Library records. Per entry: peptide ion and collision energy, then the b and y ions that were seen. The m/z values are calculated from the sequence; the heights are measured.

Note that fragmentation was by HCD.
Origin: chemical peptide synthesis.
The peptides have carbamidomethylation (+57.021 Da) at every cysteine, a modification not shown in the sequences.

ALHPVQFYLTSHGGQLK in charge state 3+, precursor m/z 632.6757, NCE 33
322.187|1.00 = b3
827.437|0.66 = y8
793.436|0.43 = b7
502.298|0.42 = y5
726.375|0.42 = b13 2+
726.389|0.42 = y7
940.521|0.42 = y9
787.920|0.38 = y14 2+
1250.653|0.34 = y11
147.113|0.32 = y1
1103.584|0.31 = y10
639.357|0.30 = y6
646.367|0.25 = b6
320.182|0.25 = y6 2+
956.499|0.24 = b8
1378.711|0.12 = y12
689.859|0.10 = y12 2+
260.197|0.10 = y2
414.222|0.10 = y8 2+
363.698|0.10 = y7 2+
552.296|0.07 = y10 2+
445.277|0.07 = y4
818.915|0.07 = b15 2+
470.764|0.07 = y9 2+
739.394|0.07 = y13 2+
185.128|0.06 = b2
323.687|0.06 = b6 2+
397.221|0.05 = b7 2+
1069.583|0.05 = b9
625.830|0.05 = y11 2+
856.449|0.05 = y15 2+
518.309|0.04 = b5
478.753|0.04 = b8 2+
419.240|0.03 = b4
754.886|0.02 = b14 2+
388.255|0.02 = y3

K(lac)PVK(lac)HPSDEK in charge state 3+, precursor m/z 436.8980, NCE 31
517.269|1.00 = b8 2+
554.785|0.90 = y9 2+
276.155|0.66 = y2
575.267|0.66 = y5
288.137|0.53 = y5 2+
147.113|0.49 = y1
397.245|0.46 = b3
734.420|0.27 = b5
367.713|0.26 = b5 2+
478.214|0.19 = y4
712.326|0.18 = y6
597.361|0.12 = b4
912.442|0.11 = y7
298.176|0.08 = b2
506.259|0.07 = y8 2+
459.756|0.06 = b7 2+
456.725|0.03 = y7 2+
356.667|0.03 = y6 2+
391.182|0.02 = y3
1011.511|0.02 = y8

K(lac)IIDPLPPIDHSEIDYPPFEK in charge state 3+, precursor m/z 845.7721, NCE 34
892.430|1.00 = y15 2+
617.329|0.62 = y5
314.207|0.52 = b2
780.393|0.35 = y6
423.224|0.29 = y3
520.277|0.19 = y4
427.292|0.14 = b3
542.318|0.12 = b4
1361.637|0.12 = y11
1783.854|0.11 = y15
843.904|0.10 = y14 2+
1686.801|0.09 = y14
147.113|0.09 = y1
997.499|0.08 = y17 2+
1224.578|0.07 = y10
895.420|0.06 = y7
276.155|0.06 = y2
1008.504|0.05 = y8
1008.520|0.05 = b17 2+
1476.664|0.05 = y12
1137.546|0.03 = y9
878.462|0.03 = b15 2+
1055.012|0.03 = y18 2+
795.378|0.03 = y13 2+
639.371|0.03 = b5
1111.554|0.02 = y19 2+
681.322|0.02 = y11 2+
948.973|0.02 = y16 2+
752.455|0.02 = b6

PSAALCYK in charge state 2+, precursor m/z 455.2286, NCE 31
812.397|1.00 = y7
147.113|0.67 = y1
185.092|0.54 = b2
725.365|0.47 = y6
470.207|0.38 = y3
310.176|0.22 = y2
327.166|0.19 = b4
583.291|0.15 = y4
654.328|0.13 = y5
256.129|0.10 = b3
600.281|0.03 = b6

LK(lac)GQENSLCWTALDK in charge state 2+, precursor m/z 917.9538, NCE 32
314.207|1.00 = b2
262.140|0.59 = y2
371.229|0.49 = b3
147.113|0.45 = y1
375.224|0.35 = y3
446.261|0.33 = y4
547.309|0.33 = y5
844.901|0.18 = b14 2+
742.373|0.10 = b6
499.287|0.09 = b4
415.206|0.08 = b7 2+
1521.700|0.08 = y13
628.330|0.05 = b5
730.846|0.05 = b12 2+
1336.620|0.04 = y11
1288.599|0.02 = b10
1102.520|0.01 = b9

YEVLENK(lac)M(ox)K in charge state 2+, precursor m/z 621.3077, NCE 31
293.113|1.00 = b2
949.502|0.30 = y7
850.434|0.27 = y6
737.350|0.25 = y5
392.182|0.22 = b3
608.307|0.15 = y4
494.264|0.10 = y3
147.113|0.08 = y1
1078.545|0.03 = y8
425.721|0.03 = y6 2+
505.266|0.02 = b4
474.737|0.01 = b7 2+

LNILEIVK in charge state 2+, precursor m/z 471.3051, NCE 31
714.476|1.00 = y6
228.134|0.95 = b2
601.392|0.78 = y5
488.308|0.54 = y4
828.519|0.51 = y7
147.113|0.31 = y1
246.181|0.31 = y2
359.265|0.22 = y3
583.345|0.09 = b5
341.218|0.07 = b3
357.742|0.04 = y6 2+
696.429|0.03 = b6
454.302|0.03 = b4

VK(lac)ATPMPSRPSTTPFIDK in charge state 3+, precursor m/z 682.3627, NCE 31
787.406|1.00 = y14 2+
300.192|0.96 = b2
873.448|0.84 = y16 2+
147.113|0.39 = y1
262.140|0.38 = y2
673.359|0.38 = y12 2+
619.345|0.37 = y5
371.229|0.36 = b3
837.930|0.25 = y15 2+
375.224|0.20 = y3
1345.711|0.15 = y12
472.277|0.13 = b4
738.879|0.11 = y13 2+
1005.525|0.07 = y9
973.506|0.07 = y17 2+
720.393|0.04 = y6
1476.752|0.03 = y13
884.455|0.02 = b8
1248.658|0.02 = y11
522.292|0.02 = y4
503.266|0.02 = y9 2+
310.176|0.02 = y5 2+
411.224|0.01 = y7 2+
1670.857|0.01 = b15
1573.804|0.01 = y14
700.370|0.01 = b6
1161.626|0.01 = y10

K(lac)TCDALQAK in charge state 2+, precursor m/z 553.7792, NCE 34
218.150|1.00 = y2
645.357|1.00 = y6
346.208|0.95 = y3
530.330|0.86 = y5
302.171|0.82 = b2
147.113|0.76 = y1
459.293|0.58 = y4

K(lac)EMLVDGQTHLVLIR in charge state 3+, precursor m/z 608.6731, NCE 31
330.166|1.00 = b2
461.206|0.63 = b3
576.330|0.47 = y10 2+
682.406|0.44 = y12 2+
747.927|0.44 = y13 2+
625.864|0.39 = y11 2+
613.440|0.38 = y5
401.287|0.37 = y3
1151.653|0.31 = y10
426.277|0.28 = y7 2+
500.355|0.24 = y4
851.546|0.23 = y7
825.450|0.21 = b14 2+
518.817|0.21 = y9 2+
750.498|0.18 = y6
812.448|0.18 = y14 2+
1250.722|0.15 = y11
375.753|0.13 = y6 2+
1036.626|0.13 = y9
231.107|0.09 = b3 2+
712.366|0.09 = b12 2+
1363.806|0.07 = y12
979.605|0.04 = y8
788.386|0.04 = b6
574.291|0.04 = b4
490.306|0.03 = y8 2+
337.183|0.02 = b5 2+
1074.514|0.01 = b9
606.290|0.01 = b10 2+
973.466|0.01 = b8

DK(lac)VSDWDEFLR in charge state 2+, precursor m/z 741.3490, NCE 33
175.119|1.00 = y1
316.150|0.53 = b2
1067.479|0.52 = y8
1166.548|0.44 = y9
865.420|0.32 = y6
564.314|0.17 = y4
980.447|0.11 = y7
415.219|0.11 = b3
288.203|0.08 = y2
679.341|0.08 = y5
435.271|0.06 = y3
654.293|0.05 = b10 2+

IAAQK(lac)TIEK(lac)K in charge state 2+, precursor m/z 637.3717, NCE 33
890.519|1.00 = y6
690.403|0.99 = y5
185.128|0.96 = b2
1089.615|0.86 = y8
347.229|0.64 = y2
1160.652|0.55 = y9
147.113|0.44 = y1
476.271|0.38 = y3
589.356|0.33 = y4
1018.578|0.27 = y7
256.166|0.17 = b3
545.311|0.12 = y8 2+
445.763|0.10 = y6 2+
509.793|0.10 = y7 2+
384.224|0.08 = b4
584.340|0.06 = b5
685.388|0.02 = b6

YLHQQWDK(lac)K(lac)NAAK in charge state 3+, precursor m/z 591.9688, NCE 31
918.489|1.00 = y7
603.346|0.76 = y5
403.230|0.73 = y4
803.462|0.62 = y6
147.113|0.54 = y1
670.331|0.52 = b5
414.214|0.44 = b3
218.150|0.42 = y2
805.918|0.42 = y12 2+
542.272|0.35 = b4
402.235|0.33 = y6 2+
289.187|0.29 = y3
971.437|0.18 = b7
749.376|0.14 = y11 2+
1171.553|0.14 = b8
1104.568|0.11 = y8
856.410|0.10 = b6
428.709|0.10 = b6 2+
277.155|0.09 = b2
1360.686|0.04 = y10
552.788|0.02 = y8 2+
271.640|0.02 = b4 2+
1371.669|0.01 = b9
778.878|0.01 = b11 2+
145.097|0.01 = y3 2+
459.748|0.01 = y7 2+

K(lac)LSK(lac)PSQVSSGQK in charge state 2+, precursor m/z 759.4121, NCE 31
917.469|1.00 = y9
314.207|0.44 = b2
1204.617|0.36 = y11
401.239|0.33 = b3
1117.585|0.17 = y10
506.257|0.14 = y5
605.325|0.12 = y6
147.113|0.12 = y1
601.356|0.08 = b4
1317.701|0.08 = y12
820.416|0.06 = y8
459.238|0.05 = y9 2+
419.225|0.04 = y4
332.193|0.03 = y3
559.296|0.02 = y10 2+
275.171|0.02 = y2
303.166|0.01 = y6 2+
1186.631|0.01 = b10
1012.567|0.01 = b8
733.384|0.01 = y7
659.354|0.01 = y12 2+